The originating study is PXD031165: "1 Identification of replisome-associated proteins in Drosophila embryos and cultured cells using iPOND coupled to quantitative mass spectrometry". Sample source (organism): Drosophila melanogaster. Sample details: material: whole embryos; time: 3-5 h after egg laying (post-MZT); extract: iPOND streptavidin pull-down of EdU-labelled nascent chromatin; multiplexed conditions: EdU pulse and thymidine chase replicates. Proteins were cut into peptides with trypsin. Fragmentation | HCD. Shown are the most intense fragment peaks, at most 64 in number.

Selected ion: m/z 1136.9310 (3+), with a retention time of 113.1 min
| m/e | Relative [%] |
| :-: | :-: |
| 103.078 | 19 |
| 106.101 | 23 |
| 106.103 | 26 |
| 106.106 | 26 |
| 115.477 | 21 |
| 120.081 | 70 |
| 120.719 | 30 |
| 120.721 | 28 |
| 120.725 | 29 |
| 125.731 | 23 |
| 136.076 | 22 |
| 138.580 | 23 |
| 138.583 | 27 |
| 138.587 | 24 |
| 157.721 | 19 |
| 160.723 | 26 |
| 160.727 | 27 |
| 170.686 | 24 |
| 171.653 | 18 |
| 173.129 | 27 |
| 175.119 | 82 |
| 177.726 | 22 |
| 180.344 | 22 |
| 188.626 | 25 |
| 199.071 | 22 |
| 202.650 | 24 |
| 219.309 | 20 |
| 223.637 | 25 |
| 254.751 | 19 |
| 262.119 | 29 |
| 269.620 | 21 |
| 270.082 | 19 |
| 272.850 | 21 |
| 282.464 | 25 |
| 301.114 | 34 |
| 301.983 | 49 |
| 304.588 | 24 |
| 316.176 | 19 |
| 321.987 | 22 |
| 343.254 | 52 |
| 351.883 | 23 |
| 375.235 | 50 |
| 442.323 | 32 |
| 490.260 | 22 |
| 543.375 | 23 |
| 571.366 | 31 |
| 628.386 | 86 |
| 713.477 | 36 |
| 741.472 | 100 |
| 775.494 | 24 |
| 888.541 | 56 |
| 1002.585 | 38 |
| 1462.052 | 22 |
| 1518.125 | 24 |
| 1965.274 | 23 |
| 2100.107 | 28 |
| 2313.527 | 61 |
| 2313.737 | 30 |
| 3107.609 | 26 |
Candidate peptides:
* [+229.1629]-LVEGIFNAGDTC[+57.0215]LIVEDVVTSGSSILDTVR, probability 90%
Monoisotopic mass: 3407.7697 Da; Mass error: +0.4 ppm; Matched intensity: 37%; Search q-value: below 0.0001; Protein match: Uridine 5'-monophosphate synthase (r-l, Q01637); Position in protein: 109-138; Protein's organism: Drosophila melanogaster; Measured neutral mass: 3407.771 Da; Residues the ladder does not order: A8-L26, T28-V29
Assignments: {"175.119": "y1", "375.235": "y3", "490.260": "y4", "343.254": "b1", "442.323": "b2", "571.366": "b3", "628.386": "b4", "741.472": "b5", "888.541": "b6", "1002.585": "b7", "543.375": "a3", "713.477": "a5", "120.081": "F immonium"}